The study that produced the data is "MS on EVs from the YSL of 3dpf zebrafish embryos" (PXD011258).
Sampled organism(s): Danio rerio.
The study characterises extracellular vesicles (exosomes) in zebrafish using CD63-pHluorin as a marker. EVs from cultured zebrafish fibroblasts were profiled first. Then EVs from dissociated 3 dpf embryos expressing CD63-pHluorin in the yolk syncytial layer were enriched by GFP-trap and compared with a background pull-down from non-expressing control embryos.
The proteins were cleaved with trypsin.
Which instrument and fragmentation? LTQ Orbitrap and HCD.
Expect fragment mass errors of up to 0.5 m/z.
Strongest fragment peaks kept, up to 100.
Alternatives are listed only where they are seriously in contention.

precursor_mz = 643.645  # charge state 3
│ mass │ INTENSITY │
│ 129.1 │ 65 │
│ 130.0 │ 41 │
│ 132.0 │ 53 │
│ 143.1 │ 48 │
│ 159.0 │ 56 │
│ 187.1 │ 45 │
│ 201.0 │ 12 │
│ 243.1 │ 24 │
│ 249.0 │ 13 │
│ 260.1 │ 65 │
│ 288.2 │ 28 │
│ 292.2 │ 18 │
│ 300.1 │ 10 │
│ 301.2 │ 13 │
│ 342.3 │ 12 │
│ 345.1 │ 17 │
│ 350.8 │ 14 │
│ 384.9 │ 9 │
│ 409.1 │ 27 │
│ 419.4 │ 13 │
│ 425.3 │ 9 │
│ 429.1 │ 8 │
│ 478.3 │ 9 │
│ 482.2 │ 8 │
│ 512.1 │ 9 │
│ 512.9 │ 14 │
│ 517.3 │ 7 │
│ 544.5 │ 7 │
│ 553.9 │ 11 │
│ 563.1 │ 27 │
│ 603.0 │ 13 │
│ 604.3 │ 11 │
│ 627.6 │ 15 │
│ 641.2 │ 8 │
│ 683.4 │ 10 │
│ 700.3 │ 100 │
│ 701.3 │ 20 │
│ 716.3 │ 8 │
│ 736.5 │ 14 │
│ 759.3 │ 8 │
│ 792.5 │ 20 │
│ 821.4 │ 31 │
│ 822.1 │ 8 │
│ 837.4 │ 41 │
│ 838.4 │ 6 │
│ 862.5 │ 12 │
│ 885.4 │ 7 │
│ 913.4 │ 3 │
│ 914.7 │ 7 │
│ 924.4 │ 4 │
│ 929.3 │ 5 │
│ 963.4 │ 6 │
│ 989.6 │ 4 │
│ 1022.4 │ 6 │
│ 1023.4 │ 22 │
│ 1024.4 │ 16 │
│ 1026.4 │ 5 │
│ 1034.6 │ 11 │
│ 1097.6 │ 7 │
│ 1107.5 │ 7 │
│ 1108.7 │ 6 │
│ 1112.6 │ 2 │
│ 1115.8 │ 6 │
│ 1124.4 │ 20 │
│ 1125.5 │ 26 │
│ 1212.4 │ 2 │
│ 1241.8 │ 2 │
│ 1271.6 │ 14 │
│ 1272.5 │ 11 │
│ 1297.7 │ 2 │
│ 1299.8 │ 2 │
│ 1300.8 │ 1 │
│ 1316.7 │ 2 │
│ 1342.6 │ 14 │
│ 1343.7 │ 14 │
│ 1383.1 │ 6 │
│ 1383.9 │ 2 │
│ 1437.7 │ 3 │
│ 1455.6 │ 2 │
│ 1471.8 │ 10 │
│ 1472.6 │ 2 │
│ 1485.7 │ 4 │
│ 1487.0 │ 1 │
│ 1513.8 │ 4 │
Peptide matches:
1) TWGIEAFTWHPH[Carbamidomethyl]YAR: moderate
Precursor neutral mass: 1927.913 Da
Labelled peaks:
y3: 409.1
y5: 700.3
y5^2: 350.8
y6: 837.4
y6^2: 419.4
y7: 1023.4
y7^2: 512.1
y8: 1124.4
y8^2: 563.1
y9: 1271.6
y10: 1342.6
y11^2: 736.5
y13^2: 821.4
y14^2: 914.7
b2: 288.2
b3: 345.1
y8-NH3: 1107.5
y8-H2O^2: 553.9
b6-NH3: 641.2
a2: 260.1
imm(W): 159.0
y5 isotope: 701.3
y6 isotope: 838.4
y7 isotope: 1024.4
y8-NH3 isotope: 1108.7
y9 isotope: 1272.5
y10 isotope: 1343.7